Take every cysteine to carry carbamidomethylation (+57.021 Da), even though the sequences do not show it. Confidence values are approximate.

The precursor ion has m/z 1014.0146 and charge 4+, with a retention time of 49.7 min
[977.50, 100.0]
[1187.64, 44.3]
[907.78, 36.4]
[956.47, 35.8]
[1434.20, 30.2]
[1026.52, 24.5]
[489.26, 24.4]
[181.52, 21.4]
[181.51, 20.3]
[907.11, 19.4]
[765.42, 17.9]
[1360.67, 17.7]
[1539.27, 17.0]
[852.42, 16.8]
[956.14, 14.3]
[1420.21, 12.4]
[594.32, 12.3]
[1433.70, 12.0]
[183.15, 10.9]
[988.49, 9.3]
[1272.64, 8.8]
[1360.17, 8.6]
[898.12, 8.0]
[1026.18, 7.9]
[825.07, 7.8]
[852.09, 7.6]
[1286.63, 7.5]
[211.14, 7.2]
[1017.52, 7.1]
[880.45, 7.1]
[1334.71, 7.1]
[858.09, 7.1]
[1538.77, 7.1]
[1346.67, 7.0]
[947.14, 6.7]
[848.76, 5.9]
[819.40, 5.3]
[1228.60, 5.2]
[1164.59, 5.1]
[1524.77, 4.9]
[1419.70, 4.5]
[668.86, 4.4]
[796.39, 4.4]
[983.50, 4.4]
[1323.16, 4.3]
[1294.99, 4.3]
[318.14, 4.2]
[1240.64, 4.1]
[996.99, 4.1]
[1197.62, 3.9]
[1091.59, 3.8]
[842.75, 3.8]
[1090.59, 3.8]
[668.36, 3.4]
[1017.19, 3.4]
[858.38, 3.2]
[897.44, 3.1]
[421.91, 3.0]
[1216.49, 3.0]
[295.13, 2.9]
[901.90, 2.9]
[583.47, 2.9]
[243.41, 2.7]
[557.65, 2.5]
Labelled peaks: 765.42: y7, 880.45: y8, 977.50: y9, 489.26: y9++, 1090.59: y10, 1187.64: y11, 594.32: y11++, 1334.71: y12, 983.50: b17++, 825.07: b22+++, 1286.63: b23++, 858.09: b23+++, 1360.17: b24++, 907.11: b24+++, 1433.70: b25++, 956.14: b25+++, 988.49: b26+++, 1538.77: b27++, 1026.18: b27+++, 318.14: b3-H2O, 183.15: PL-CO internal, 211.14: PL internal, 956.47: b25+++ isotope, 1026.52: b27+++ isotope, 1091.59: y10 isotope, 1360.67: b24++ isotope, 1434.20: b25++ isotope, 1539.27: b27++ isotope
Match: ATYQVTFRPLTMSTPDRPHEGSVFFPIPDGSGLLYR
Confidence: very likely, 90%
Lower-ranked matches: nothing close
Mods: none | Molecular formula: C185H278N48O53S | Calculated mass: 4052.0255 Da | Precursor mass error: +0.9 ppm | From protein: Uncharacterized protein (CHLRE_01g025400v5, A0A2K3E6E5) | Protein positions: 4475-4510 | Species: Chlamydomonas reinhardtii | Measured neutral mass: 4052.029 Da

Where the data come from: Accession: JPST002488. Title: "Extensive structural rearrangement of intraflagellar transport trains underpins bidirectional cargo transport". Taxon: Chlamydomonas reinhardtii. The study determines the structure of retrograde intraflagellar transport trains in Chlamydomonas cilia using cryo-electron tomography and in situ cross-linking mass spectrometry. Cilia from a temperature-sensitive dynein-2 mutant, shifted to the restrictive temperature to enrich retrograde trains, were cross-linked with DSSO during deciliation. Size-exclusion fractions of the digest were analysed by LC-MS in two independent preparations. Sample details: strain: CC-4422 (dhc1b-3, mt+); genotype: dhc1b-3 temperature-sensitive dynein-2 heavy chain mutant; material: cilia; treatment: 34 °C for 10 hours, in situ DSSO cross-linking; medium: Tris-acetate-phosphate (TAP); extract: DSSO cross-linked peptides, size exclusion chromatography fraction; fraction: SEC B2. enzyme=trypsin. Source instrument: Orbitrap Eclipse.